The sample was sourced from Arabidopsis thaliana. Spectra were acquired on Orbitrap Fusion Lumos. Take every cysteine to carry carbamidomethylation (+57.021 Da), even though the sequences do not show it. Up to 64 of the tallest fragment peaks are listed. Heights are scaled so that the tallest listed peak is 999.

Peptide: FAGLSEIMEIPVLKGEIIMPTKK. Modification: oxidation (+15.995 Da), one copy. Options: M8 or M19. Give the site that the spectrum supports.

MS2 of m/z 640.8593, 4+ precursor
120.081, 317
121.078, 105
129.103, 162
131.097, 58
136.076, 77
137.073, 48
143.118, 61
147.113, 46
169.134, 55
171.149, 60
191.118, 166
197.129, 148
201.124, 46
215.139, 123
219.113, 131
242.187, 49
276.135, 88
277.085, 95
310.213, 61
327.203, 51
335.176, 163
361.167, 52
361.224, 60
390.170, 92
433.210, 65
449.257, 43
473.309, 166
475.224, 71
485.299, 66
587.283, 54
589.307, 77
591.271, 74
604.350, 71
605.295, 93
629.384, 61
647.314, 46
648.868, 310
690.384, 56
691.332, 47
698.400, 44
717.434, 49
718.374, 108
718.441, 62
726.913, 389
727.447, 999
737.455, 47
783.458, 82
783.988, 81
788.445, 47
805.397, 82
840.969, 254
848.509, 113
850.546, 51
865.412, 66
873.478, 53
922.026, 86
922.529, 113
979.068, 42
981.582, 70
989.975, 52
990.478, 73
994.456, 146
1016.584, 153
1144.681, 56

The modification is located at M8, i.e. FAGLSEIM[Oxidation]EIPVLKGEIIMPTKK. Evidence: y13^2 at 727.447, b9 at 994.456 and y9 at 1016.584. Fits M8. Does not fit M19.

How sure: 0.99
Annotated peaks: 120.081 imm. F | 129.103 y1-18 | 147.113 y1 | 169.134 int PV-28 | 191.118 a2 | 197.129 int PV | 201.124 int LS | 219.113 b2 | 242.187 int LK | 276.135 b3 | 277.085 int M[Oxidation]E | 310.213 int IPV | 327.203 int PTK | 390.170 int EIM[Oxidation] | 473.309 y4 | 485.299 y13^3 | 587.283 b6-18 | 604.350 y5 | 605.295 b6 | 629.384 y11^2 | 690.384 a7 | 717.434 y6 | 718.374 b7 | 718.441 y13-18^2 | 727.447 y13^2 | 783.988 y14^2 | 848.509 y15^2 | 865.412 b8 | 922.026 y16^2 | 922.529 y16^2 13C | 994.456 b9 | 1016.584 y9 | 1144.681 y10